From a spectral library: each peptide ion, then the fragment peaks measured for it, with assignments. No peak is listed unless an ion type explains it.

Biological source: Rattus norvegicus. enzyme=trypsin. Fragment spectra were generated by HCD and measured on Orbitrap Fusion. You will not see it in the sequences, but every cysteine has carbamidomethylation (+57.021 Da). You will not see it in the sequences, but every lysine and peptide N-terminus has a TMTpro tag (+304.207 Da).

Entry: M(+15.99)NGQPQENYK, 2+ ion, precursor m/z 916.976
305.215	36	cleaved tag
355.161	10	int. PQE
451.320	66	y1
452.250	14	b1
469.204	9	int. PQEN
502.295	15	b2-CH4SO
559.316	18	b3-CH4SO
614.383	36	y2
623.314	9	b3
687.375	100	b4-CH4SO
723.379	16	a4
728.426	31	y3
751.373	47	b4
857.469	27	y4
884.977	84	prec-CH4SO^2
968.499	10	y5-NH3
1041.528	13	b7-CH4SO
1082.579	83	y6
Confidence: firm

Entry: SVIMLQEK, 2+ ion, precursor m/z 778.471
305.215	73	cleaved tag
392.247	41	b1
451.320	100	y1
463.320	18	a2
491.315	36	b2
580.363	41	y2
604.399	46	b3
708.421	27	y3
735.439	39	b4
821.504	14	y4
848.523	20	b5
976.579	24	b6
Confidence: firm

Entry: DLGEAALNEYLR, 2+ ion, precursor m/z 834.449
136.076	9	immonium Y
175.119	51	y1
271.176	13	y2-NH3
288.203	8	y2
420.241	59	b1
434.240	8	y3-NH3
451.266	41	y3
533.325	11	b2
580.309	9	y4
590.347	8	b3
677.325	10	y5-NH3
694.352	8	y5
719.389	31	b4
790.426	24	b5
807.436	10	y6
861.463	40	b6
878.473	10	y7
949.509	36	y8
974.547	14	b7
1088.589	8	b8
1135.573	24	y10
1217.633	10	b9
1248.658	100	y11
Confidence: firm

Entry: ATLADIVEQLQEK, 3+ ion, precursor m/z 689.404
187.071	4	int. AD
201.123	6	int. DI-CO
214.155	2	int. QL-CO
229.118	9	int. DI
240.098	11	int. EQ-H2O
242.150	4	int. QL
258.108	7	int. EQ
300.155	3	int. LAD
305.214	5	cleaved tag
345.709	6	y3-H2O^2
357.177	3	int. VEQ
376.251	8	b1
451.320	33	y1
459.289	2	b2-H2O
477.299	11	b2
562.352	6	y2-H2O
580.362	26	y2
590.383	16	b3
661.420	11	b4
691.394	11	y3-NH3
708.421	19	y3
776.447	100	b5
821.505	9	y4
861.536	2	a6
889.531	33	b6
988.599	10	b7
1078.605	2	y6
1117.641	5	b8
Confidence: firm